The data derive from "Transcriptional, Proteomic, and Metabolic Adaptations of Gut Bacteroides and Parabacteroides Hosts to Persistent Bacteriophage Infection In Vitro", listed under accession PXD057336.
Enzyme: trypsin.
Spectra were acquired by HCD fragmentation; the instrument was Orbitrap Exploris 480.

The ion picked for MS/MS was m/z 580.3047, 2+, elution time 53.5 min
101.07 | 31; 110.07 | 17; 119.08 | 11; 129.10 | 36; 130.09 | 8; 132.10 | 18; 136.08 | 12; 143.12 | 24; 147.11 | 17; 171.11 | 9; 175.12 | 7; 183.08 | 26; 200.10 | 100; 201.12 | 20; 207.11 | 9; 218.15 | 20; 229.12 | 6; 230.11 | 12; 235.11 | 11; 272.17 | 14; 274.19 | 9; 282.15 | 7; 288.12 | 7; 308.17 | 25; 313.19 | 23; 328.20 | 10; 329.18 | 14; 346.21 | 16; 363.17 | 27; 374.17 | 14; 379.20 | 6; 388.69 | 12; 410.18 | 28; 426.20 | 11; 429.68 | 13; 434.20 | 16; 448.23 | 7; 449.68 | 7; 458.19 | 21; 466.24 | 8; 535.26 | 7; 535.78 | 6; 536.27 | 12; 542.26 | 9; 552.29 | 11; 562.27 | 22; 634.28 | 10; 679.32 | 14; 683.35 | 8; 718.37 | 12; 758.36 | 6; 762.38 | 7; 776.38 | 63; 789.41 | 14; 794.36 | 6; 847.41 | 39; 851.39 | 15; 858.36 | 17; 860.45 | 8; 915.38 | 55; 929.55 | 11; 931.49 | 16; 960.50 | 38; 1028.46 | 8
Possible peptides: {"EVAAATLDDVR": "90%"}
Chemical formula: C48H82N14O19
Cleavages seen: 6 of 10
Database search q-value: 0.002
Measured neutral mass: 1158.595 Da
Fragment ions:
175.12 → y1 +R
274.19 → y2 +V
718.37 → y6
789.41 → y7 +A
860.45 → y8 +A
931.49 → y9 +A
229.12 → b2 +EV
282.15 → b3-H2O
201.12 → a2